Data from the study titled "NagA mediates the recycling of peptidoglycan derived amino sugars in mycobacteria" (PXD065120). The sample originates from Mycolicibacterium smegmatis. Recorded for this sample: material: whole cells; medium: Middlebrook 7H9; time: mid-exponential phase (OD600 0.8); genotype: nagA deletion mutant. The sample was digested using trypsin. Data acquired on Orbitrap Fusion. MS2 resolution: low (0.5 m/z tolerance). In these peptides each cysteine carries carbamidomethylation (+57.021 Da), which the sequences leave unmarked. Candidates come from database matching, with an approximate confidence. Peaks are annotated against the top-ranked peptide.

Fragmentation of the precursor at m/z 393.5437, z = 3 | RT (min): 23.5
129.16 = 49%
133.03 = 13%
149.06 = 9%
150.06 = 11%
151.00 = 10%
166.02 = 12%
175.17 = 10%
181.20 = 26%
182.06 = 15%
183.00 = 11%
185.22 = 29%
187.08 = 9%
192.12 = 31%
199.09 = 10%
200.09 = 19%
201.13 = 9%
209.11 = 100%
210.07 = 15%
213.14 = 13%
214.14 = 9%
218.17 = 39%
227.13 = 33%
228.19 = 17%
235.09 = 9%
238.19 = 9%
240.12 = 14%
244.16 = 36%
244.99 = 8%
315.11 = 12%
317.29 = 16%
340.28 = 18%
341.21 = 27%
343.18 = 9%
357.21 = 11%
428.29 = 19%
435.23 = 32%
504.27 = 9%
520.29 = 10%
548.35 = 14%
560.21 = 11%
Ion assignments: 209.11 is b2+; 129.16 is y1-H2O+; 218.17 is y2+; 435.23 is b4+; 428.29 is y4-NH3+ or y8-H2O++; 317.29 is y3+; 548.35 is b5+
Best hit: AHPELADQVAK (99%)
Molecular formula: C51H83N15O17
Mass error: +0.1 ppm
Matched intensity: 35%
Bonds covered: 5 of 10
Taxon: Mycolicibacterium smegmatis
Order not shown by the fragments: A1-H2, P3-E4, A6-Q8, A10-K11